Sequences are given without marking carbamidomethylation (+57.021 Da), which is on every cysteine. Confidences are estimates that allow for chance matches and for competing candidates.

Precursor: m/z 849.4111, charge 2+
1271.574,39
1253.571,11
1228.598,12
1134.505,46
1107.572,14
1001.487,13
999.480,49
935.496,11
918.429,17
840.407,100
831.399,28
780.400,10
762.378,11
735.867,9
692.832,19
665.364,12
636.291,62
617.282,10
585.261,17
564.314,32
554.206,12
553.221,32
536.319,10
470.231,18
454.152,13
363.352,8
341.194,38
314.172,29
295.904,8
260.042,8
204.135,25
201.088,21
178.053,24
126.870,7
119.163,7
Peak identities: 204.14 is y2 +GK, 341.19 is y3 +H, 470.23 is y4 +E, 585.26 is y5 +N(+0.98), 918.43 is y8 +GYI, 1134.51 is y10 +TD, 1271.57 is y11 +H, 636.29 is y11²⁺, 692.83 is y12²⁺ +L, 201.09 is b2 +EA, 314.17 is b3 +L, 564.31 is b5 +LH, 665.36 is b6 +T, 780.40 is b7 +D, 1228.60 is b11, 1253.57 is y11-H2O, 762.38 is b7-H2O, 536.32 is a5, 840.41 is precursor-H2O²⁺
Proposed peptide: EALLHTDGYIN(+0.98)EHGK
How sure: 99%
Formula: C74H112N20O26; Calculated mass: 1696.8057 Da; Share of listed intensity explained: 68%; Bonds covered: 10 of 14; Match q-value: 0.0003; From protein: 5'-3' exoribonuclease 1 (XRN1, P22147); Taxon: Saccharomyces cerevisiae; Order taken from the database: E1-A2, G8-I10, G14-K15

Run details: The biological source of the sample is Saccharomyces cerevisiae. Conditions of this sample: treatment: anti-FLAG pull-down (bait Xrn1-FLAG); extract: SDS-PAGE in-gel tryptic digest. The digestion used trypsin. Peptides were fragmented with HCD and the spectra were recorded on Q Exactive.